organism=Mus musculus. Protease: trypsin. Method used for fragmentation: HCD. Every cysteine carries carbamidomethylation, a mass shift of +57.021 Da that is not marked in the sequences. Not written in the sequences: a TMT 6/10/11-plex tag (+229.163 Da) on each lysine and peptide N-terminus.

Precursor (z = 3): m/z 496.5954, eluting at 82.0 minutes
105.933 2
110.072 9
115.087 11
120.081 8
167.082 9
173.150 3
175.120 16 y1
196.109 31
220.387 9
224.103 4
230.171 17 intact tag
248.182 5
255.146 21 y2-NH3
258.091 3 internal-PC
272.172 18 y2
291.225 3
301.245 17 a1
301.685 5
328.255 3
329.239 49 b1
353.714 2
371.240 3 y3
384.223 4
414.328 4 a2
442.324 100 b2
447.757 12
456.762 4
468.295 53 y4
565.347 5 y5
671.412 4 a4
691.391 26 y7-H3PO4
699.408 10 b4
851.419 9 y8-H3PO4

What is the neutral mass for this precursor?
1486.764 Da, found by subtracting 1.00728 from the m/z and multiplying the difference by 3.

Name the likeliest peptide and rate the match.
VLPCGS(+79.97)PPVPR, 0.99

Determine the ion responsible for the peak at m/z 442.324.
The peak at m/z 442.324 is assigned to b2, which represents the first 2 residues (VL), charge 1+.

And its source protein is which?
Disks large homolog 5 (Dlg5, E9Q9R9), residues 1204 to 1214.

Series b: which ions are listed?
b1, b2 and b4.